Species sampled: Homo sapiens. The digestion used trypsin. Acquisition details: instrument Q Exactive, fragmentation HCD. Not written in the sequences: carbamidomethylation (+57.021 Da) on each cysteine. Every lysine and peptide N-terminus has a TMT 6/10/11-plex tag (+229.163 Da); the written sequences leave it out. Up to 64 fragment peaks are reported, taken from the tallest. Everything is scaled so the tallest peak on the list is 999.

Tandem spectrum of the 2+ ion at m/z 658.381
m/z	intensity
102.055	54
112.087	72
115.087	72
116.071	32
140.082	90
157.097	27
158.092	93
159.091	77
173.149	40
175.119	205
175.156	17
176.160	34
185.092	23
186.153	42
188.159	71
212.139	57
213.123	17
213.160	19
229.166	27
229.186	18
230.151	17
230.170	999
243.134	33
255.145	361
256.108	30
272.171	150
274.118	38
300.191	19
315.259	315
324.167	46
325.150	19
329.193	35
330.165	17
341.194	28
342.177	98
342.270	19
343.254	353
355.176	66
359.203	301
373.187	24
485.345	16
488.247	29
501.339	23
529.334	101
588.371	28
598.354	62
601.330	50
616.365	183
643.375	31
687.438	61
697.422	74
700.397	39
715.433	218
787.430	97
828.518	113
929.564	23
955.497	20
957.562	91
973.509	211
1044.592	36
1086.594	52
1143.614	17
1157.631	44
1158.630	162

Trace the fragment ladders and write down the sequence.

The uncharged mass of the precursor at m/z 658.381 (2+) is 1314.747 Da.

y series, C-terminal residue first, counted from water plus a proton (19.018):
y1 175.119: +156.101 = R
y2 272.171: +97.052 = P
y3 359.203: +87.032 = S
y4 488.247: +129.044 = E
y5 601.330: +113.083 = L/I
y6 700.397: +99.067 = V
y7 787.430: +87.033 = S
y8 973.509: +186.079 = W
Interval from the last y ion to the full peptide (MH+): 342.25 = L/I with the terminal +229.16

Reading the b ions from the N-terminus, with a proton (1.007) as the start:
b1 343.254: +342.247 = L/I with the terminal +229.16
b2 529.334: +186.080 = W
b3 616.365: +87.031 = S
b4 715.433: +99.068 = V
b5 828.518: +113.085 = L/I
b6 957.562: +129.044 = E
b7 1044.592: +87.030 = S
Last b ion to MH+ minus water: 253.15 = a gap consistent with P + R

IWSVLESPR matches; calculated mass 1314.750 Da. Note that the steps do not separate L from I.

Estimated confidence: 0.99
Peak identities: 102.06 is immonium E; 112.09 is immonium R-NH3; 157.10 is int SP-CO; 158.09 is y1-NH3+; 159.09 is immonium W; 175.12 is y1+; 185.09 is int SP; 213.16 is int VL; 230.17 is intact tag; 243.13 is int LE; 255.15 is y2-NH3+; 256.11 is int WS-H2O; 272.17 is y2+; 274.12 is int WS; 300.19 is int SVL; 315.26 is a1+; 330.17 is int LES; 341.19 is y3-H2O+; 342.18 is y3-NH3+; 343.25 is b1+; 355.18 is int WSV-H2O; 359.20 is y3+; 373.19 is int WSV; 488.25 is y4+; 501.34 is a2+; 529.33 is b2+; 588.37 is a3+; 598.35 is b3-H2O+; 601.33 is y5+; 616.37 is b3+; 687.44 is a4+; 697.42 is b4-H2O+; 700.40 is y6+; 715.43 is b4+; 787.43 is y7+; 828.52 is b5+; 929.56 is a6+; 955.50 is y8-H2O+; 957.56 is b6+; 973.51 is y8+; 1044.59 is b7+